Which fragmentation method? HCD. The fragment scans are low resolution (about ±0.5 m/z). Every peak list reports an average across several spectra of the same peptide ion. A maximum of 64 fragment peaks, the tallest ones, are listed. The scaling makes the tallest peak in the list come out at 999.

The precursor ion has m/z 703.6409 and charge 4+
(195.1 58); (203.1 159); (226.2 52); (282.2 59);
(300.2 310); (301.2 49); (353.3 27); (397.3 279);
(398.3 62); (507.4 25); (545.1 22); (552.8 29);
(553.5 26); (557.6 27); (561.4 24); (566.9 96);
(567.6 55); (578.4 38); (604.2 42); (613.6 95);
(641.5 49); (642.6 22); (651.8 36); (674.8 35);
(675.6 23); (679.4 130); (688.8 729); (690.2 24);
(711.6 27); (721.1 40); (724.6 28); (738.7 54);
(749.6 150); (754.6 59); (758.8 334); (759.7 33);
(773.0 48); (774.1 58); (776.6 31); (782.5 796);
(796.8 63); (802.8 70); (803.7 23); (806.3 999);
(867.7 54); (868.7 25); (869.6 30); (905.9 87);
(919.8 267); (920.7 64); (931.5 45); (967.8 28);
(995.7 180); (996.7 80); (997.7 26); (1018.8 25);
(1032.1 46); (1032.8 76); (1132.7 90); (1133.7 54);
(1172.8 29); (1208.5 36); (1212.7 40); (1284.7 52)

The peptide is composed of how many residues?
27 amino acid residues.

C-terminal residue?
It is serine (S).

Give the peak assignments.
- y2 +PS, 203.1
- y3 +P, 300.2
- y4 +P, 397.3
- y8, 749.6
- b6, 641.5
- b7 +L, 754.6
- b8 +L, 867.7
- b9 +Q, 995.7
- b10 +H, 1132.7
- b10^2, 566.9
- b13^2 +PFV, 738.7
- b14^2 +A, 774.1
- b15^2 +G, 802.8
- b17^2 +PH, 919.8
- b17^3, 613.6
- b19^2 +PQ, 1032.1
- b21^3 +PL, 758.8
- b22^2 +A, 1172.8
- b22^3, 782.5
- b23^3 +A, 806.3
- y3-18, 282.2
- b3-18, 353.3
- b19^3 or b12^2, 688.8
- y4 iso1, 398.3
- b6 iso1, 642.6
- b8 iso1, 868.7
- b9 iso1, 996.7
- b10 iso1, 1133.7

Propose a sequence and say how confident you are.
1. RLTAAQLLQHPFVAGPHPQPLAAPPPS	0.99

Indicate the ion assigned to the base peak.
The ion at m/z 806.3 is b23^3, corresponding to the first 23 residues (RLTAAQLLQHPFVAGPHPQPLAA), charge 3+.

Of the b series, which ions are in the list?
b6, b7, b8, b9, b10, b13, b14, b15, b17, b19, b21, b22 and b23.

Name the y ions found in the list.
y2, y3, y4 and y8.